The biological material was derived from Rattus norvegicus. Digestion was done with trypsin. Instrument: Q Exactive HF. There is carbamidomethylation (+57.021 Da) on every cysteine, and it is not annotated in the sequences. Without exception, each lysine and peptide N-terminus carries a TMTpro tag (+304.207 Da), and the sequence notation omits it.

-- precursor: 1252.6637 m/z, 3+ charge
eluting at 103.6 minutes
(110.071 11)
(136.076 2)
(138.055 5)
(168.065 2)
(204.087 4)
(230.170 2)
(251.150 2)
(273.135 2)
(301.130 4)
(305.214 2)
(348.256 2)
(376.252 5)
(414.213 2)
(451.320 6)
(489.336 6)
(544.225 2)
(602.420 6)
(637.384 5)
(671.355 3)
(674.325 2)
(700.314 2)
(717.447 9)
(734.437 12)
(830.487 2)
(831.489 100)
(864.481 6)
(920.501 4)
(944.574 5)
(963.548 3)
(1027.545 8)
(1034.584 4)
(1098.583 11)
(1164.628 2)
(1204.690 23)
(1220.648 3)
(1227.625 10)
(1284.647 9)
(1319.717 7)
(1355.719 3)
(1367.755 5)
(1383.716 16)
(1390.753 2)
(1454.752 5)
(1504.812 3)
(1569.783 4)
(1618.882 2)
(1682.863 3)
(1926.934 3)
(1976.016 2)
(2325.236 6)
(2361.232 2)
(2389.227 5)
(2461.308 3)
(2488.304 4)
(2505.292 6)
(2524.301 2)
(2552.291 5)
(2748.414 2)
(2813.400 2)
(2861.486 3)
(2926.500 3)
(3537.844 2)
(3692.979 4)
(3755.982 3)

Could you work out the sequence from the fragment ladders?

The precursor, m/z 1252.6637 with charge state 3+, has neutral mass 3754.969 Da.

The y series is read from the C-terminus and starts from water plus a proton (19.018):
y1 451.320: +432.302 = K(+304.21)
y ion 637.384: +186.064 = maybe W, or A + D, or E + G; order not shown
y ion 734.437: +97.053 = P
y ion 831.489: +97.052 = P
y ion 944.574: +113.085 = L/I
y ion 1204.690: +260.116 = maybe L/I + M(+15.99), or P + Y; order not shown
y ion 1367.755: +163.065 = Y
y ion 1504.812: +137.057 = H
From the last y ion to the whole peptide (MH+): 2251.16 = a gap, not read here

b series (read from the N-terminus; start 1.007, a proton):
b1 376.252: +375.245 = A with the terminal +304.21
b2 489.336: +113.084 = L/I
b3 602.420: +113.084 = L/I
b4 717.447: +115.027 = D
b5 864.481: +147.034 = M(+15.99)
b6 1027.545: +163.064 = Y
b7 1098.583: +71.038 = A
b8 1227.625: +129.042 = E
b9 1284.647: +57.022 = G
b10 1383.716: +99.069 = V
b11 1454.752: +71.036 = A
b12 1569.783: +115.031 = D
b13 1682.863: +113.080 = L/I
b15 1926.934: +244.071 = maybe D + E, or M(+15.99) + P; order not shown
b ion 2389.227: +462.293 = a gap, not read here
b ion 2552.291: +163.064 = Y

From b 1926.934, y 1504.812 and the neutral mass: 325.24 = a gap, not read here

Combined: ALLDM[Oxidation]YAEGVADL[244.071][325.24]HY[260.116]LPP[186.064]K. These steps give only the mass of each gap. Each L may be isoleucine.

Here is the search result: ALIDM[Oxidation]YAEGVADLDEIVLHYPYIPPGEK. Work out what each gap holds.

244.071: DE, 244.070 by calculation
325.24: IVL, 325.237 by calculation
260.116: PY, 260.116 by calculation
186.064: GE, 186.064 by calculation
Calculated mass 3754.966 Da; observed 3754.969 Da.

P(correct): 0.99
Fragment assignments: y5 = 831.49 | y8 = 1204.69 | b10 = 1383.72 | y4 = 734.44 | immonium H = 110.07 | b7 = 1098.58 | b8 = 1227.63 | b9 = 1284.65 | b4 = 717.45 | b6 = 1027.55 | b10-64 = 1319.72 | b2 = 489.34 | b3 = 602.42 | b19-64 = 2325.24 | y1 = 451.32 | b5 = 864.48 | b1 = 376.25 | y9 = 1367.76 | b20 = 2552.29 | b11 = 1454.75 | y6 = 944.57 | y3 = 637.38 | b19 = 2389.23 | b20-64 = 2488.30 | internal HY = 301.13 | b7-64 = 1034.58 | b12 = 1569.78 | precursor = 3755.98 | b15 = 1926.93 | y10 = 1504.81 | b6-64 = 963.55 | a10 = 1355.72 | b9-64 = 1220.65 | b23-64 = 2861.49 | b13 = 1682.86 | b11-64 = 1390.75 | b16-64 = 1976.02 | a20 = 2524.30 | internal LHY = 414.21 | intact tag = 305.21 | a19 = 2361.23 | b22-64 = 2748.41 | immonium Y = 136.08 | internal LH = 251.15 | internal HY-28 = 273.14 | a1 = 348.26